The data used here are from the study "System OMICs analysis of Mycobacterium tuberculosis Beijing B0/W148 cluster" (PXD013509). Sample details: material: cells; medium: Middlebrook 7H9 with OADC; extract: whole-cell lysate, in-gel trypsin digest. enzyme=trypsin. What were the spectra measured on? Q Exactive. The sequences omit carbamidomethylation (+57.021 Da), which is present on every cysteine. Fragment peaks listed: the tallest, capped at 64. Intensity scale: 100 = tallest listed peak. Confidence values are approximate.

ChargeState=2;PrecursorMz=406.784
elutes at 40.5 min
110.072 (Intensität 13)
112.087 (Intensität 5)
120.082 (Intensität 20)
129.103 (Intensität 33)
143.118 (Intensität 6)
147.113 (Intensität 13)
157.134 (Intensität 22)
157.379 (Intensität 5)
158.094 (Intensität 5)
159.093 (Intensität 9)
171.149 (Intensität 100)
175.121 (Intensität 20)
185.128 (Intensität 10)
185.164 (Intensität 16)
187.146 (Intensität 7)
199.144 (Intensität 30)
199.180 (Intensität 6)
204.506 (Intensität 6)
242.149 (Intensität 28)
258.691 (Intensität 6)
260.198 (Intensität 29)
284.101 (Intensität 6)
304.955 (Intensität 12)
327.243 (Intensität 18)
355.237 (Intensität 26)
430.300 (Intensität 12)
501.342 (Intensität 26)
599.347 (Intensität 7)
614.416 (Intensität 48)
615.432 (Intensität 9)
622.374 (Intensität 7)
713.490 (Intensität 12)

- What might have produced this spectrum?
  VVIAGLLK (99%)

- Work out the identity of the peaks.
  y1 at 147.113, y2 at 260.198, y4 at 430.300, y5 at 501.342, y6 at 614.416, y7 at 713.490, b2 at 199.144, y1-18 at 129.103, a2 at 171.149, int(IA-28) at 157.134, int(IA) at 185.128, int(IAG) at 242.149

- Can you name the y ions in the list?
  y1, y2, y4, y5, y6 and y7.

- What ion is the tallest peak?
  The signal at m/z 171.149 is annotated a2: the first 2 residues (VV), charge 1+, minus CO.